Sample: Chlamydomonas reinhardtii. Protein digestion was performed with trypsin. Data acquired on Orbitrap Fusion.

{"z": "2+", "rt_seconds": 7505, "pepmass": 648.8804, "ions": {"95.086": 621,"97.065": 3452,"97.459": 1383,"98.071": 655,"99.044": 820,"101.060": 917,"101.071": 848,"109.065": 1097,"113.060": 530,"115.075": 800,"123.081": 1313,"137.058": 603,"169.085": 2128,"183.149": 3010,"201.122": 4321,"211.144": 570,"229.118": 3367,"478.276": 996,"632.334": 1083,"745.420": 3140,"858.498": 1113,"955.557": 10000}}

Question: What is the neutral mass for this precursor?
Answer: That works out to 1295.746 Da: (m/z − 1.00728) × 2.

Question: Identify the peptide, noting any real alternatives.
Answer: DIIPILEQVTR 99%

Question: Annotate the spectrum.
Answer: 101.07 [Q immonium], 183.15 [internal-IP-CO], 201.12 [a(2)], 211.14 [internal-IP], 229.12 [b(2)], 478.28 [y(8)++], 632.33 [y(5)], 745.42 [y(6)], 858.50 [y(7)], 955.56 [y(8)]

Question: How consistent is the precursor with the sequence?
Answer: The m/z should be 648.8797 in theory, so the error is +1.0 ppm.